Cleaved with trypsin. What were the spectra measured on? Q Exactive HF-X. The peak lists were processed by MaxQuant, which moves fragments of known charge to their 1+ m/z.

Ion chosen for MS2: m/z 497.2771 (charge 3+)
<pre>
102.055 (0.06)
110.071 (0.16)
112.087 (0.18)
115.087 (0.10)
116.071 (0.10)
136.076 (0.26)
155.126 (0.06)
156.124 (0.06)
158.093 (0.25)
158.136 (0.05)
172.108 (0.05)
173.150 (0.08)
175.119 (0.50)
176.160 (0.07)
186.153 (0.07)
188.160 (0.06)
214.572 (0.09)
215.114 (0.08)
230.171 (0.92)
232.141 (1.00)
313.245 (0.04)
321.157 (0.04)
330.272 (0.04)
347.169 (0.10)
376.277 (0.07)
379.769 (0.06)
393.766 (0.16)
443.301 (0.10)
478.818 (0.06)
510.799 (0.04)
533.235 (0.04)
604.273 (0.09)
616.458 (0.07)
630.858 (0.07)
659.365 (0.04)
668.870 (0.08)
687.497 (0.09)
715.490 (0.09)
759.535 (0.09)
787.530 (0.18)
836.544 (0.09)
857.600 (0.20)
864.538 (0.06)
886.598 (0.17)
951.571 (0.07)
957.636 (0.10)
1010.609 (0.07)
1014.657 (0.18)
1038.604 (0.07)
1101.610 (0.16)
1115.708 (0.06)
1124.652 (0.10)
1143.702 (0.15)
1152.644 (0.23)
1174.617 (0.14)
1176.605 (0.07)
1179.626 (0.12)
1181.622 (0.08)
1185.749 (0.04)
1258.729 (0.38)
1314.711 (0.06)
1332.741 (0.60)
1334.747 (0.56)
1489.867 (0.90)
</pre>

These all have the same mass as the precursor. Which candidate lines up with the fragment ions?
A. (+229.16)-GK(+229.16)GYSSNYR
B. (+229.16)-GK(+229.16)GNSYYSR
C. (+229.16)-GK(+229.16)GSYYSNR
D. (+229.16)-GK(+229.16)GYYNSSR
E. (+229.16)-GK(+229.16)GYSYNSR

Selected: A, (+229.16)-GK(+229.16)GYSSNYR.

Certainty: 99%
Peaks accounted for:
Imm-R-NH3	112.087
Imm-Y	136.076
y1-NH3	158.093
y1	175.119
intact tag	230.171
y2-NH3	321.157
b6-H2O²⁺	510.799
a2	616.458
a4	836.544
b4	864.538
b5	951.571
a6	1010.609
b6	1038.604
a7	1124.652
b7	1152.644